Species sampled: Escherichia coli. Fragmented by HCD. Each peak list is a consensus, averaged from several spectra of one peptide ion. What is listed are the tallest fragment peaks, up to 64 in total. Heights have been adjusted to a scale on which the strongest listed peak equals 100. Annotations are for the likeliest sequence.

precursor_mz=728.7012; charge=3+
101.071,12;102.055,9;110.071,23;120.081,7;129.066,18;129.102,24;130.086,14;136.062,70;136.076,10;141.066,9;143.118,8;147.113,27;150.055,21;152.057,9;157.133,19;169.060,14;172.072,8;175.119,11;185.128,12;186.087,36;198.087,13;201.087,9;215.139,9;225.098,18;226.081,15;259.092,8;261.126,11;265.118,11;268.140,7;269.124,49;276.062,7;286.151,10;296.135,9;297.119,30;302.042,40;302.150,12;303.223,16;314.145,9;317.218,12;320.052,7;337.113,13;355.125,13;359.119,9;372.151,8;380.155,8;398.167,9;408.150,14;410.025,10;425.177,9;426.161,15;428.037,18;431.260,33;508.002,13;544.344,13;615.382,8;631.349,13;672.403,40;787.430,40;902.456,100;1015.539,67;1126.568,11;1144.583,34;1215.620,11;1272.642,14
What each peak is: 147.113 -> y1 +K, 317.218 -> y3 +GI, 431.260 -> y4 +N, 544.344 -> y5 +I, 615.382 -> y6 +A, 672.403 -> y7 +G, 787.430 -> y8 +D, 902.456 -> y9 +D, 1015.539 -> y10 +I, 1144.583 -> y11 +E, 1215.620 -> y12 +A, 1272.642 -> y13 +G, 185.128 -> b2 +AL, 129.102 -> y1-H2O, 130.086 -> y1-NH3, 1126.568 -> y11-H2O, 157.133 -> a2, 314.145 -> int. ANGA, 359.119 -> int. DDGA, 372.151 -> int. NGAE, 101.071 -> imm(Q), 102.055 -> imm(E)
Ranking: {"ALEEQRANGAEIDDGAINGIK": "99%"}
Intensity explained: 44%
Bond coverage: 13 of 20
From protein: PTS system mannose-specific EIID component (manZ, P69805)
Location: 88-108
Stretches of unproven order: A1-L2, E3-N8, G19-I20